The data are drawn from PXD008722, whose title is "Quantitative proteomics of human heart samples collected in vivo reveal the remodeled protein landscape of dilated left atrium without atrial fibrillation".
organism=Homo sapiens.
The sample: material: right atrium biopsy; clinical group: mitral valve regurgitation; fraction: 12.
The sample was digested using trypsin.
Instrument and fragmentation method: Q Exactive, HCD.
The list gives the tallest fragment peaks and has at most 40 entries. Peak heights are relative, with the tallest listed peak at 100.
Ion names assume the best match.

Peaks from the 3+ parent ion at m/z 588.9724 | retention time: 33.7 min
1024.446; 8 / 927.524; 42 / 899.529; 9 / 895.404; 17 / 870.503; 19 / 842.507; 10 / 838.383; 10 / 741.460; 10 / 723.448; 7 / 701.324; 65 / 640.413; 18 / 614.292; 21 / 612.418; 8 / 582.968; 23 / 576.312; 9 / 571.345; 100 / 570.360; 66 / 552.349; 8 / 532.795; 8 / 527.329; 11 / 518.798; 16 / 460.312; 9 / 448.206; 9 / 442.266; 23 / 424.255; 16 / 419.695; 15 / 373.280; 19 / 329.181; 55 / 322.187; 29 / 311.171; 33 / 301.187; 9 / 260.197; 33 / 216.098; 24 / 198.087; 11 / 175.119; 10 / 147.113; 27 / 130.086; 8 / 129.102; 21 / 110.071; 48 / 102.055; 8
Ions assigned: 102.06 imm. E | 110.07 imm. H | 175.12 y1 | 322.19 y2 | 419.70 y6^2+ | 448.21 y7^2+ | 527.33 b5 | 532.80 b10^2+ | 576.31 b11^2+ | 582.97 prec-18^3+ | 612.42 a6 | 614.29 y4 | 640.41 b6 | 701.32 y5 | 723.45 b7-18 | 741.46 b7 | 838.38 y6 | 842.51 a8 | 870.50 b8 | 895.40 y7 | 899.53 a9 | 927.52 b9 | 1024.45 y8
Ranking: {"LRVTGLTEGHSYEFR": 0.99}
Elemental formula: C78H121N23O24
Calculated mass: 1763.8955 Da
Precursor mass error: -0.1 ppm
Explained intensity: 46%
Bond coverage: 9 of 14
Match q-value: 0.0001
Source protein: Titin (TTN, Q8WZ42)
Position in protein: 25888-25902
Neutral mass: 1763.895 Da
Order not shown by the fragments: L1-G5, Y12-E13